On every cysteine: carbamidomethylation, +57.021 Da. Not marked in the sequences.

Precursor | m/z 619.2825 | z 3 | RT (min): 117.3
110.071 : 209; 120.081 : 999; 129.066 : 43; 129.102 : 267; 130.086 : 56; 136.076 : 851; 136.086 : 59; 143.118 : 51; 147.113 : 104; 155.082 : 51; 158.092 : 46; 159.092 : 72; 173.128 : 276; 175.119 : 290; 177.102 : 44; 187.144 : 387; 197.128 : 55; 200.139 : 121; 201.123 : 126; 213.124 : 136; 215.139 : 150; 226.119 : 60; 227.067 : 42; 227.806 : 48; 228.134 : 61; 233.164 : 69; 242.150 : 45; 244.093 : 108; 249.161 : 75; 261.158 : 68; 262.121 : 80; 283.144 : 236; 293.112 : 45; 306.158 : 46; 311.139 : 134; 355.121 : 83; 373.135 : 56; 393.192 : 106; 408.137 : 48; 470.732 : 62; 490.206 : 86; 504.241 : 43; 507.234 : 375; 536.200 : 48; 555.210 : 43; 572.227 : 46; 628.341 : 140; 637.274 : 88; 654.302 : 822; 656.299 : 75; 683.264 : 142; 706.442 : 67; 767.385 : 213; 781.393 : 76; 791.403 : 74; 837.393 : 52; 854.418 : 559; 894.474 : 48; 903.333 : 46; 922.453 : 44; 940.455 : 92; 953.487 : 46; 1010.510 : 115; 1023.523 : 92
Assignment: FYEDQYGVSLFNSMR
Confidence in the match: high
Mods: none; Calculated mass: 1854.8247 Da; Precursor error: +0.5 ppm; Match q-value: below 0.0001; Observed mass: 1854.826 Da; Order not shown by the fragments: F1-Y2, E3-D4
Annotated peaks:
120.08  Imm-F
136.08  Imm-Y
158.09  y1-17
173.13  int SL-28
175.12  y1
201.12  int SL
233.16  int LF-28
244.09  int DQ
261.16  int LF
262.12  int FN
283.14  a2
293.11  int YE
306.16  y2
311.14  b2
373.14  int EDQ
393.19  y3
408.14  int YED
490.21  y4-17
507.23  y4
536.20  int YEDQ
555.21  b4
637.27  y5-17
654.30  y5
683.26  b5
767.39  y6
837.39  y7-17
854.42  y7
953.49  y8
1010.51  y9

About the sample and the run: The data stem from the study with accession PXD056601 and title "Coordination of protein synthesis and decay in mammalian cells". Derived from Mus musculus. Proteins were proteolysed with trypsin. Note that the data were acquired on Orbitrap Exploris 480 with HCD fragmentation.